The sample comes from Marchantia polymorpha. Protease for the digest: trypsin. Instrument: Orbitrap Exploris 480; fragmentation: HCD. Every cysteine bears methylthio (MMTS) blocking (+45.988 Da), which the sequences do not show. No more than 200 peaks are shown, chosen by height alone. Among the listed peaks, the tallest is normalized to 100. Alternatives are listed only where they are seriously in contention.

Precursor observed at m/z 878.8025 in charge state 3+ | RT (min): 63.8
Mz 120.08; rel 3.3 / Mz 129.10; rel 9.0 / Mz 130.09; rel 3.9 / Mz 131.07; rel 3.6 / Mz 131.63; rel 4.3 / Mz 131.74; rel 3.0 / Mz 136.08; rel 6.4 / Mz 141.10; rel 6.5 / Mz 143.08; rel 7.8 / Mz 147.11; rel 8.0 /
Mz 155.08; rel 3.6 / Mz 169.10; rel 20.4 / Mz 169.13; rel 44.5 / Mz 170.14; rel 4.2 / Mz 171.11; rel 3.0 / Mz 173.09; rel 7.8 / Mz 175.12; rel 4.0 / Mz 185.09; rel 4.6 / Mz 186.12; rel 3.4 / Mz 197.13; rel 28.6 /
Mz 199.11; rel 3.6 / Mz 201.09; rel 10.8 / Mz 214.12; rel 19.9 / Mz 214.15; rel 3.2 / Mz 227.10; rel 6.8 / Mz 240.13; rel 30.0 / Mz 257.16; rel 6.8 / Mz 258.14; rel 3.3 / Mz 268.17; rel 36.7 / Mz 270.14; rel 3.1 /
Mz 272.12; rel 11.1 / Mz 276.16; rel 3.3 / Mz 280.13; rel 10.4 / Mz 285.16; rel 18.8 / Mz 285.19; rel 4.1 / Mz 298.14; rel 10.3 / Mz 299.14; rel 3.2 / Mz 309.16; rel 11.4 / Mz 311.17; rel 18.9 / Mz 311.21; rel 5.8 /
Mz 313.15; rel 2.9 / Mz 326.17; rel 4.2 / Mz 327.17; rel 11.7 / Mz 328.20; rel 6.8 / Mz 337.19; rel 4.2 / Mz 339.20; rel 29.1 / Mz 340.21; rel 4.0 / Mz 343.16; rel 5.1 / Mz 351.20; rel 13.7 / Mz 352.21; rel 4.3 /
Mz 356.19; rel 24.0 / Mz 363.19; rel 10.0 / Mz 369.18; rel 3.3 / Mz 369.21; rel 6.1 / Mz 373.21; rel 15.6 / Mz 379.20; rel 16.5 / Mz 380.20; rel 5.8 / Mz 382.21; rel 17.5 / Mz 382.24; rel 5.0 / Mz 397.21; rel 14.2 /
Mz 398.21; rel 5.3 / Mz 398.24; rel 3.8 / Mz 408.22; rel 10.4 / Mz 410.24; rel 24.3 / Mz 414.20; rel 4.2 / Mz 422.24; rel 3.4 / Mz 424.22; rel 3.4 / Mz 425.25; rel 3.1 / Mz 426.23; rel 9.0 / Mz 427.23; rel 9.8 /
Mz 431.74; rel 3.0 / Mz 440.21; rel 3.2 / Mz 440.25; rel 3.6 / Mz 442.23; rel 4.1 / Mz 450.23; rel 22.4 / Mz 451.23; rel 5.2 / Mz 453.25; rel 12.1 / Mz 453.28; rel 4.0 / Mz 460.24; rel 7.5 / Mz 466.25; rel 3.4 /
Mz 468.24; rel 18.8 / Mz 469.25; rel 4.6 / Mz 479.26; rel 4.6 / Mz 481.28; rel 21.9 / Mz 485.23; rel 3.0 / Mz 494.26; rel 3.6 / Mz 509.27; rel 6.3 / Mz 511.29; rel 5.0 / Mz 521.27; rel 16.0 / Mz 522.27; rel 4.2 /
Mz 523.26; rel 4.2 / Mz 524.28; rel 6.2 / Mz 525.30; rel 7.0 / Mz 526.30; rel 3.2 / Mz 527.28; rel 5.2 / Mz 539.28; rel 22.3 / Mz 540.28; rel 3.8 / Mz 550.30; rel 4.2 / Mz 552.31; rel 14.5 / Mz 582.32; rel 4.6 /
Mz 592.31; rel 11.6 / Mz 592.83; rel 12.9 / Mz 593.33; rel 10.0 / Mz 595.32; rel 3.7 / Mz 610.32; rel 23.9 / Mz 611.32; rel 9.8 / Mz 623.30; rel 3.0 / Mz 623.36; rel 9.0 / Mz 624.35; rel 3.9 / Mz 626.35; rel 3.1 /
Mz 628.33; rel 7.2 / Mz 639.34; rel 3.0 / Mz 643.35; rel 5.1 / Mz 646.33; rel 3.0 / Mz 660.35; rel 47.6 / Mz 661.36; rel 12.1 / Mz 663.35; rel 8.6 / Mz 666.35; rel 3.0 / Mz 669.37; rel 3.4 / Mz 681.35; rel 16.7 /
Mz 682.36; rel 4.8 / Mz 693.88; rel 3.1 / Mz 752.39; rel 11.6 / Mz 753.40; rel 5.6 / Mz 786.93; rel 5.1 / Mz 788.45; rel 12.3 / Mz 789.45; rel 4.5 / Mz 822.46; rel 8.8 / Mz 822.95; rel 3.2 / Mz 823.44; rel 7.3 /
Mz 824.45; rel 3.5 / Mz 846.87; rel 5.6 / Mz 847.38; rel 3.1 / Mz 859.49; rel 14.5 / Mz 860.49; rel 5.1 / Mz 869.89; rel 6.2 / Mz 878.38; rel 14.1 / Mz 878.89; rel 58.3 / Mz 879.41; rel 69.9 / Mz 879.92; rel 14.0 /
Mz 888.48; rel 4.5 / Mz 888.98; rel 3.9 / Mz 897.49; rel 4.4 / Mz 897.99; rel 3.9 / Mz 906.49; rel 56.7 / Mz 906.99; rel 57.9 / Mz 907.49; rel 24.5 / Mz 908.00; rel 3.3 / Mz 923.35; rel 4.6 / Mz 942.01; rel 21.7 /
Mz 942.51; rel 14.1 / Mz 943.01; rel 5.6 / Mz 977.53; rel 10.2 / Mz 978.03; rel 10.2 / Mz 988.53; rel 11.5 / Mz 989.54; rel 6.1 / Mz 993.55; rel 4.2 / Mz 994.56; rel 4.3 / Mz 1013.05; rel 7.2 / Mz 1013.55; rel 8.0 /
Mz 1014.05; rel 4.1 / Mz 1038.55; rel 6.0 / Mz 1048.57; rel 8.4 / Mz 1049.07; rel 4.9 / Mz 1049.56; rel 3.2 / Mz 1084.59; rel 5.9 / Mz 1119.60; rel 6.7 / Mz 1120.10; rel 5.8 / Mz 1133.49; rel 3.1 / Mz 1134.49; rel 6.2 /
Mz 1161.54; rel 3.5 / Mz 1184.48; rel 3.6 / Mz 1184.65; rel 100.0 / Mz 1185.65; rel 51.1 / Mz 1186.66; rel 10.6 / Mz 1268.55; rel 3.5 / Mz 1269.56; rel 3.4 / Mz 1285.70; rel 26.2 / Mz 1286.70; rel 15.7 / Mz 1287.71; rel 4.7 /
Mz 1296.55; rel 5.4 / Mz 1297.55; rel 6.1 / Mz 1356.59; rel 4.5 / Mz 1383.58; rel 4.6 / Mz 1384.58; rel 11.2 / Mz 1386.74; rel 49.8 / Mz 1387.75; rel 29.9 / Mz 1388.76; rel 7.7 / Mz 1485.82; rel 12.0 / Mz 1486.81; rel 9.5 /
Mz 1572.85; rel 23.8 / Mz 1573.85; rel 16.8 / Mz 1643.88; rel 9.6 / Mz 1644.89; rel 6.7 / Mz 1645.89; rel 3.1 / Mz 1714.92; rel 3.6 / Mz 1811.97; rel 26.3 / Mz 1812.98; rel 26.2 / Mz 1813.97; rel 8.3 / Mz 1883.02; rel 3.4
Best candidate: EAPVAAAAAAPAASVTTPVEAKPTVSEK [99%]
Formula: C115H192N30O40 | Bond coverage: 23 of 27 | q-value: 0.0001 | Source protein: CRAL-TRIO domain-containing protein (AXG93_725s1190, A0A176WE05) | Observed mass: 2633.386 Da | Order not fixed by the main ion series: E1-A2, P18-V19, P23-V25
Annotation: 129.10 y1-H2O; 130.09 y1-NH3; 141.10 int(AP-CO); 143.08 int(AA); 147.11 y1; 169.10 int(AP); 169.13 int(PV-CO); 170.14 int(PV-CO) M+1; 171.11 int(VA); 173.09 a2; 197.13 int(PV); 199.11 int(TP); 201.09 b2; 214.12 int(AAA); 240.13 int(AAP); 258.14 y2-H2O; 268.17 int(APV); 270.14 a3; 276.16 y2; 280.13 b3-H2O; 285.16 int(AAAA); 298.14 b3; 299.14 b3 M+1; 311.17 int(AAAP); 326.17 int(PVE); 327.17 int(PAAS); 339.20 int(APVA); 340.21 int(APVA) M+1; 363.19 y3; 369.21 a4; 379.20 b4-H2O; 380.20 b4-H2O M+1; 397.21 b4; 398.21 b4 M+1; 398.24 int(AKPT); 410.24 int(PVAAA); 426.23 int(EAKP); 440.25 a5; 450.23 b5-H2O; 451.23 b5-H2O M+1; 468.24 b5; 469.25 b5 M+1; 481.28 int(PVAAAA); 511.29 a6; 521.27 b6-H2O; 522.27 b6-H2O M+1; 525.30 int(PVEAK); 526.30 int(PVEAK) M+1; 527.28 int(PAASVT); 539.28 b6; 582.32 a7; 592.31 b7-H2O; 592.83 y11++; 593.33 y11++ M+1; 610.32 b7; 611.32 b7 M+1; 643.35 y12++; 660.35 y6; 661.36 y6 M+1; 663.35 b8-H2O; 681.35 b8; 682.36 b8 M+1; 693.88 y13++; 752.39 b9; 753.40 b9 M+1; 786.93 y15++; 788.45 y7; 789.45 y7 M+1; 823.44 b10; 824.45 b10 M+1; 859.49 y8; 860.49 y8 M+1; 897.49 y18-H2O++; 897.99 y18-H2O++ M+1; 906.49 y18++; 906.99 y18++ M+1; 907.49 y18++ M+2; 908.00 y18++ M+3; 942.01 y19++; 942.51 y19++ M+1; 943.01 y19++ M+2; 977.53 y20++; 978.03 y20++ M+1; 988.53 y9; 989.54 y9 M+1; 1013.05 y21++; 1013.55 y21++ M+1; 1014.05 y21++ M+2; 1048.57 y22++; 1049.07 y22++ M+1; 1049.56 y22++ M+2; 1119.60 y24++; 1120.10 y24++ M+1; 1184.65 y11; 1185.65 y11 M+1; 1186.66 y11 M+2; 1285.70 y12; 1286.70 y12 M+1; 1287.71 y12 M+2; 1386.74 y13; 1387.75 y13 M+1; 1388.76 y13 M+2; 1485.82 y14; 1572.85 y15; 1573.85 y15 M+1; 1643.88 y16; 1644.89 y16 M+1; 1645.89 y16 M+2; 1714.92 y17; 1811.97 y18; 1812.98 y18 M+1; 1813.97 y18 M+2; 1883.02 y19